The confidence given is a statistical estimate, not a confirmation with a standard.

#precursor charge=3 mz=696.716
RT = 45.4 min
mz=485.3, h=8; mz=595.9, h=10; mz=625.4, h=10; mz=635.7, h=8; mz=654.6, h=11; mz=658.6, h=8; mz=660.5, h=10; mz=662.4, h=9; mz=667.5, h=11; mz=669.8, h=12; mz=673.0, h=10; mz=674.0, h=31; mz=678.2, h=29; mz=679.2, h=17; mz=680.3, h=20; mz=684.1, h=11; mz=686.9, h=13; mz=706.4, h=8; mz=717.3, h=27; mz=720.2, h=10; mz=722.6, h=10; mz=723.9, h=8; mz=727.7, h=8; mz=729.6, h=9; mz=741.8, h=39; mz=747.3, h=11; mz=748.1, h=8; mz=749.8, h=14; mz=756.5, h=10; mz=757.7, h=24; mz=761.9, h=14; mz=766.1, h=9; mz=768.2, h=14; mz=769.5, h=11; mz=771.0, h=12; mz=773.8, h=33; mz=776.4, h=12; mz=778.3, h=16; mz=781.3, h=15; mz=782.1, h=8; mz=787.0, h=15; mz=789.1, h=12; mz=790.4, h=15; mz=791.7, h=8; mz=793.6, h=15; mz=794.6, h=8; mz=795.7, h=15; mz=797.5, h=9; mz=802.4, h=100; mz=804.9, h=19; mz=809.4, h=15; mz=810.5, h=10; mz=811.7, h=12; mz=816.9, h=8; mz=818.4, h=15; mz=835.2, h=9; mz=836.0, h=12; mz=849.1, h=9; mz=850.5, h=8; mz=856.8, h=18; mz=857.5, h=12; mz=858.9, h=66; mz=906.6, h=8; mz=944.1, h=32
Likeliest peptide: NSGLLGLSGVSSDLRDVISAK
Chance of being right: 0.90
Modified residues: none
Calculated mass: 2087.1222 Da
Share of listed intensity explained: 30%
Backbone bonds with an ion: 7 of 20
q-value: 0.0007
From protein: Acetate kinase (ackA, Q4A7L5)
Fragment ions:
mz=485.3, h=8, id=b5; mz=595.9, h=10, id=y11++; mz=625.4, h=10, id=n/a; mz=635.7, h=8, id=n/a; mz=654.6, h=11, id=n/a; mz=658.6, h=8, id=n/a; mz=660.5, h=10, id=n/a; mz=662.4, h=9, id=n/a; mz=667.5, h=11, id=n/a; mz=669.8, h=12, id=n/a; mz=673.0, h=10, id=n/a; mz=674.0, h=31, id=y13++; mz=678.2, h=29, id=n/a; mz=679.2, h=17, id=n/a; mz=680.3, h=20, id=n/a; mz=684.1, h=11, id=n/a; mz=686.9, h=13, id=n/a; mz=706.4, h=8, id=n/a; mz=717.3, h=27, id=n/a; mz=720.2, h=10, id=n/a; mz=722.6, h=10, id=n/a; mz=723.9, h=8, id=n/a; mz=727.7, h=8, id=n/a; mz=729.6, h=9, id=n/a; mz=741.8, h=39, id=n/a; mz=747.3, h=11, id=n/a; mz=748.1, h=8, id=n/a; mz=749.8, h=14, id=n/a; mz=756.5, h=10, id=n/a; mz=757.7, h=24, id=n/a; mz=761.9, h=14, id=n/a; mz=766.1, h=9, id=n/a; mz=768.2, h=14, id=n/a; mz=769.5, h=11, id=n/a; mz=771.0, h=12, id=n/a; mz=773.8, h=33, id=y15++; mz=776.4, h=12, id=n/a; mz=778.3, h=16, id=n/a; mz=781.3, h=15, id=n/a; mz=782.1, h=8, id=n/a; mz=787.0, h=15, id=n/a; mz=789.1, h=12, id=n/a; mz=790.4, h=15, id=n/a; mz=791.7, h=8, id=n/a; mz=793.6, h=15, id=n/a; mz=794.6, h=8, id=n/a; mz=795.7, h=15, id=n/a; mz=797.5, h=9, id=n/a; mz=802.4, h=100, id=y16++; mz=804.9, h=19, id=n/a; mz=809.4, h=15, id=n/a; mz=810.5, h=10, id=n/a; mz=811.7, h=12, id=n/a; mz=816.9, h=8, id=n/a; mz=818.4, h=15, id=n/a; mz=835.2, h=9, id=n/a; mz=836.0, h=12, id=b17++; mz=849.1, h=9, id=n/a; mz=850.5, h=8, id=n/a; mz=856.8, h=18, id=n/a; mz=857.5, h=12, id=n/a; mz=858.9, h=66, id=y17++; mz=906.6, h=8, id=y18-H2O++; mz=944.1, h=32, id=y19++

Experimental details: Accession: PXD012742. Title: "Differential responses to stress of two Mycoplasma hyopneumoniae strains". Species in the dataset: Mesomycoplasma hyopneumoniae J and Mesomycoplasma hyopneumoniae 7448. Experimental condition: strain: 7448; treatment: control (no stress). For digestion, trypsin was used. The instrument was LTQ Orbitrap Elite, and the fragmentation method was CID. The fragment scans are low resolution (about ±0.5 m/z).